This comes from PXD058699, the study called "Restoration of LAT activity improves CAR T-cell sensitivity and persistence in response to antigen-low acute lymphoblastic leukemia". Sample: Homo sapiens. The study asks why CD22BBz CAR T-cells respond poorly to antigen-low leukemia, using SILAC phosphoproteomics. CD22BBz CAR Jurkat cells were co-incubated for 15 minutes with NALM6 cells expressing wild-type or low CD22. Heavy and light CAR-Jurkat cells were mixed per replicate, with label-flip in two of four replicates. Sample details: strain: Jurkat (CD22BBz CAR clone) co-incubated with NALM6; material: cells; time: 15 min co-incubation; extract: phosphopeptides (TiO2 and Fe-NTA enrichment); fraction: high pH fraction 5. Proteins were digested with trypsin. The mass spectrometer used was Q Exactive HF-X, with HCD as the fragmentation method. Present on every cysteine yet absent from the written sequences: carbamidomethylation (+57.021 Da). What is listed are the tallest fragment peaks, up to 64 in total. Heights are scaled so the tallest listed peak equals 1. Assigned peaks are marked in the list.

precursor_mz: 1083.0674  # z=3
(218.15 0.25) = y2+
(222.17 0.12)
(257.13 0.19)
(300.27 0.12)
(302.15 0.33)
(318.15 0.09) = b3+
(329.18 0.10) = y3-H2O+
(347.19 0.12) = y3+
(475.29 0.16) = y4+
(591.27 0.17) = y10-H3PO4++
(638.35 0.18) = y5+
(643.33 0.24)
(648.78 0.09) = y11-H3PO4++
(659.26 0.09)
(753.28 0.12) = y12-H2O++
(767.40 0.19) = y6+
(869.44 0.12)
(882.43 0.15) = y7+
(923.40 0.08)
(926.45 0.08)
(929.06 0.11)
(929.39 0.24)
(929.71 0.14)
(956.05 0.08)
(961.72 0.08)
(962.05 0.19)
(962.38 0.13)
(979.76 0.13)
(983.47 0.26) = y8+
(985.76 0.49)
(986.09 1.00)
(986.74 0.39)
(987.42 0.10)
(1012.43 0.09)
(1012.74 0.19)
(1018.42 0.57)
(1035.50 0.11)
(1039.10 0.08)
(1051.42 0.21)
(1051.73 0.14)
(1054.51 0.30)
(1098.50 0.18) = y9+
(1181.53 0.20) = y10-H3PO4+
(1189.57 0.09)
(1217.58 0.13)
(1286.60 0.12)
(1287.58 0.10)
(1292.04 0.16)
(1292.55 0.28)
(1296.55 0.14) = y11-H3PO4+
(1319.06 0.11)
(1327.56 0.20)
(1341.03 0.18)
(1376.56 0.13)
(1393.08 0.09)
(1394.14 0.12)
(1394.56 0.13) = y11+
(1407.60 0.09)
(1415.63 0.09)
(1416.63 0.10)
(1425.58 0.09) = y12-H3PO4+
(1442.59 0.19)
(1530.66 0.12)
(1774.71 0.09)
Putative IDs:
1) GLM[+15.9949]AGGRPEGQY[+79.9663]S[+79.9663]EDEDT[+79.9663]DTDEYKEAK, low, 55%
Precursor neutral mass: 3246.180 Da